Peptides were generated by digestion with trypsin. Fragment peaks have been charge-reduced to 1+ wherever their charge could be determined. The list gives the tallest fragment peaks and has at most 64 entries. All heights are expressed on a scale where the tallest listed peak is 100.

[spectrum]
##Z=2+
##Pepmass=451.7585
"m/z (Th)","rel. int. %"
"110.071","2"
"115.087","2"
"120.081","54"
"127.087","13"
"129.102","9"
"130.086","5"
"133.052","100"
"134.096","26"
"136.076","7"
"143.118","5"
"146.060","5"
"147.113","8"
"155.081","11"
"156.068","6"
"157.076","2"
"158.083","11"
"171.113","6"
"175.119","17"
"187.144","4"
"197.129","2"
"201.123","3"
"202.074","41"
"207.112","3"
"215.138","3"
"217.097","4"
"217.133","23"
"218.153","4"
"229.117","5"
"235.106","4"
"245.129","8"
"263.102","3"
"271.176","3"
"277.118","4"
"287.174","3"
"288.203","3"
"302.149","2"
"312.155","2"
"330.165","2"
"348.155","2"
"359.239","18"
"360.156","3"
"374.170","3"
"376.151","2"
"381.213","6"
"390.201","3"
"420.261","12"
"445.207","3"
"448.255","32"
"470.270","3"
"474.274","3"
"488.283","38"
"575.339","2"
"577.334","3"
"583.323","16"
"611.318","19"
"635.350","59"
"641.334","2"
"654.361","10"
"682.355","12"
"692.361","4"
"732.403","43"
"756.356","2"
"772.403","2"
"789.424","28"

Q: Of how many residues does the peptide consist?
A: Peptide length = 8 residues.

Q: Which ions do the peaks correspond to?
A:
175.12	y1
288.20	y2
359.24	y3
488.28	y4
635.35	y5
732.40	y6
789.42	y7
171.11	b2
271.18	y2-NH3
470.27	y4-H2O
772.40	y7-NH3
143.12	a2
302.15	internal GPF
348.16	internal FEA
374.17	internal PFE
445.21	internal PFEA
120.08	F immonium

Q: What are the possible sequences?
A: LGPFEAIR
Estimated confidence: 99%
Alternative assignments: none

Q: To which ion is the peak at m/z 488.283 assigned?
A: The identity of the m/z 488.283 peak is y4: the last 4 residues (EAIR), charge 1+.